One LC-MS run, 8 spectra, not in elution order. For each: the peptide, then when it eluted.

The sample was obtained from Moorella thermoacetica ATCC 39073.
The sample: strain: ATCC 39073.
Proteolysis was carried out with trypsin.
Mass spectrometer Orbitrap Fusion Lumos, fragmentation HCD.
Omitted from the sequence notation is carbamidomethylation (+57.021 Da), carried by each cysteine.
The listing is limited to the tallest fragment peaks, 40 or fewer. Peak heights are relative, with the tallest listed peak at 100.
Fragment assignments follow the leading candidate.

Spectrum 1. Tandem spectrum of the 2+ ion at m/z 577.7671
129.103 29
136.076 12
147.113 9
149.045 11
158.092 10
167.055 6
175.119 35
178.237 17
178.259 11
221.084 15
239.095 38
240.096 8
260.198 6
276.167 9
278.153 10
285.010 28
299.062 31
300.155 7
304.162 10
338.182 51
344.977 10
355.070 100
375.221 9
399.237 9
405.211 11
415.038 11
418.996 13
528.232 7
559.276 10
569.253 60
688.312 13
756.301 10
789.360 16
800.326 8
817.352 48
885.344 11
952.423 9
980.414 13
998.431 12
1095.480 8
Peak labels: 175.119 y(1), 338.182 y(2), 756.301 y(5), 885.344 y(6), 998.431 y(7), 399.237 b(3), 559.276 b(4), 688.312 b(5), 817.352 b(6), 980.414 b(7), 158.092 y(1)-NH3, 800.326 b(6)-NH3, 789.360 a(6), 952.423 a(7), 569.253 parent-NH3++, 136.076 Imm-Y
Sequence: RIECEEYR 0.99
Elution time: 14.2 minutes

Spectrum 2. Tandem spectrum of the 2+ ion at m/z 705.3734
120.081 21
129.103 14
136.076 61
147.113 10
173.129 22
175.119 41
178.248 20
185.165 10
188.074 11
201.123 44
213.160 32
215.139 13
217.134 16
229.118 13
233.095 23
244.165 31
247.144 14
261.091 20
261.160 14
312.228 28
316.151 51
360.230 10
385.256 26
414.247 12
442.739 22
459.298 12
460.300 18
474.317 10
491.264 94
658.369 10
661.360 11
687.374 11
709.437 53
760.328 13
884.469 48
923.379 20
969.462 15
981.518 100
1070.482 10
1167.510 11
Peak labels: 175.119 y(1), 414.247 y(4), 658.369 y(6), 884.469 y(8), 442.739 y(8)++, 981.518 y(9), 491.264 y(9)++, 201.123 b(2), 316.151 b(3), 173.129 a(2), 229.118 internal LD, 233.095 internal EM-CO, 261.091 internal EM
Sequence: SLDLPPEMLPAAR 0.90
Elution time: 79.8 minutes

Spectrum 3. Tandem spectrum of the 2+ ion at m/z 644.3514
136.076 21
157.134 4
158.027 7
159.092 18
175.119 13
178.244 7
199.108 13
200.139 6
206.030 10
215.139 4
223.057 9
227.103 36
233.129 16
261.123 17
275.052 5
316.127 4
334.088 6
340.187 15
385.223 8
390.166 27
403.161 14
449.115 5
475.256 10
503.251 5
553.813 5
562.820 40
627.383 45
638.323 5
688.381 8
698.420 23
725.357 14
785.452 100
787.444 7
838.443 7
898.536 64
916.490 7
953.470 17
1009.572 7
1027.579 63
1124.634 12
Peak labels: 175.119 y(1), 627.383 y(5), 698.420 y(6), 785.452 y(7), 898.536 y(8), 1027.579 y(9), 1124.634 y(10), 562.820 y(10)++, 261.123 b(2), 390.166 b(3), 503.251 b(4), 1009.572 y(9)-H2O, 553.813 y(10)-H2O++, 233.129 a(2), 475.256 a(4), 199.108 internal PE-CO, 227.103 internal PE, 340.187 internal PEI, 136.076 Imm-Y
Sequence: YPEISAPILER 0.99
Elution time: 71.8 minutes

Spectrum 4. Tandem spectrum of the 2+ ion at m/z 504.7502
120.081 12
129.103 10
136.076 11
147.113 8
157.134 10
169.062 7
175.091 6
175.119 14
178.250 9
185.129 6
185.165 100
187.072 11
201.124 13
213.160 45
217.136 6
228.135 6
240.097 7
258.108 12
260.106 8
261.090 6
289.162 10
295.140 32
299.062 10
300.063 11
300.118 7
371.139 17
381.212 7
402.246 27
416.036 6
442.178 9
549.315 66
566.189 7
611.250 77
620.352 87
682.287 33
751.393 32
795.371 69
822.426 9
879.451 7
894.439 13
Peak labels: 175.119 y(1), 289.162 y(2), 402.246 y(3), 549.315 y(4), 620.352 y(5), 751.393 y(6), 822.426 y(7), 879.451 y(8), 187.072 b(2), 258.108 b(3), 169.062 b(2)-H2O, 240.097 b(3)-H2O, 371.139 b(4)-H2O, 442.178 b(5)-H2O, 260.106 internal GAM, 120.081 Imm-F
Sequence: EGAMAFLNR 0.99
Elution time: 57.2 minutes

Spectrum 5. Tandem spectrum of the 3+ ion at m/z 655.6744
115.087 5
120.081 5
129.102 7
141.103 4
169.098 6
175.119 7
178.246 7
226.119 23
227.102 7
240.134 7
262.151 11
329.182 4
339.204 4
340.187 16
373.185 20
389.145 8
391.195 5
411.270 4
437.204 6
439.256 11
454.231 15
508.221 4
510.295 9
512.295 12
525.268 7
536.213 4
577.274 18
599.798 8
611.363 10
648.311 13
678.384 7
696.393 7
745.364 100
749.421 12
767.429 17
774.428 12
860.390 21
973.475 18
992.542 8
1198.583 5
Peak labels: 175.119 y(1), 262.151 y(2), 391.195 y(3), 577.274 y(4), 648.311 y(5), 745.364 y(6), 373.185 y(6)++, 860.390 y(7), 973.475 y(8), 1198.583 y(10), 599.798 y(10)++, 696.393 b(6), 767.429 b(7), 992.542 b(9), 240.134 b(2)-H2O, 169.098 b(3)-H2O++, 678.384 b(6)-H2O, 340.187 b(6)-NH3++, 749.421 b(7)-H2O, 226.119 internal PQ, 227.102 internal PE, 339.204 internal PQL, 439.256 internal PELV, 454.231 internal PQLD, 510.295 internal PELVA
Sequence: EKPELVAPQLDPAWESR 0.99
Elution time: 69.8 minutes

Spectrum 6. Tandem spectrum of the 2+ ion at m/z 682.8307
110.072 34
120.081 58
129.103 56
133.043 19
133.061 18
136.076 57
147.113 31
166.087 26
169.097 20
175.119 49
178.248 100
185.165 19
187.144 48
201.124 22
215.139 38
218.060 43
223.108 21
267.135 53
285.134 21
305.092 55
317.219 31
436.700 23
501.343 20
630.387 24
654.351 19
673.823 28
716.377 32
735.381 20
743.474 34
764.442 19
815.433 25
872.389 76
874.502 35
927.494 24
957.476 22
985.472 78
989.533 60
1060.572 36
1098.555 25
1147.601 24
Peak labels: 147.113 y(1), 317.219 y(3), 501.343 y(5), 630.387 y(6), 743.474 y(7), 874.502 y(8), 989.533 y(9), 1060.572 y(10), 1147.601 y(11), 218.060 b(2), 305.092 b(3), 129.103 y(1)-H2O, 133.043 a(1), 673.823 parent-H2O++
Sequence: CGSADMLEALGIK 0.99
Elution time: 94.0 minutes

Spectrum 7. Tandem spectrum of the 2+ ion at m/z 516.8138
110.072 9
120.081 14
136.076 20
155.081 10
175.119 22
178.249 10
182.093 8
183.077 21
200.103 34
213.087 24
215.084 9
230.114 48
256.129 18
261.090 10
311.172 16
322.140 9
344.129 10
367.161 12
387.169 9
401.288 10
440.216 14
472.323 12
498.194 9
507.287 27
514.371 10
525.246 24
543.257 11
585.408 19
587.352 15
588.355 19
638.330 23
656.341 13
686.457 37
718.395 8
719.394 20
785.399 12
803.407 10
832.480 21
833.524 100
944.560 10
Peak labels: 175.119 y(1), 401.288 y(3), 514.371 y(4), 585.408 y(5), 686.457 y(6), 833.524 y(7), 200.103 b(2), 944.560 y(8)-NH3, 182.093 b(2)-H2O, 183.077 b(2)-NH3, 120.081 Imm-F
Sequence: AQFTALLLR 0.99
Elution time: 77.5 minutes

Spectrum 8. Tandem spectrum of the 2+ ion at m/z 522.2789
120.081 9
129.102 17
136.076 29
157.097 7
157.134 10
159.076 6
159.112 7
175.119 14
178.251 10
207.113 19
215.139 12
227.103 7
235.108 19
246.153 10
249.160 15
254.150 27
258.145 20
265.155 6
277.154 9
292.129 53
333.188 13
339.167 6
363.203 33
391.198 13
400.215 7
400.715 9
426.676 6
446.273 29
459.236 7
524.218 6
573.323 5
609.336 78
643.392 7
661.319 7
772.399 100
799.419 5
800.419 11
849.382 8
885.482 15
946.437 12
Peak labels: 175.119 y(1), 333.188 y(3), 446.273 y(4), 609.336 y(5), 772.399 y(6), 885.482 y(7), 159.076 b(2), 254.150 b(3)-H2O, 215.139 internal TI, 249.160 internal IY-CO, 277.154 internal IY, 136.076 Imm-Y
Sequence: GTIYYLTGR 0.99
Likely interfering peptide: GHNSQPPGMWWNR/3 at m/z 522.90, with 524.218 b(5), 661.319 y(4), 849.382 y(6), 946.437 y(7)
Elution time: 51.1 minutes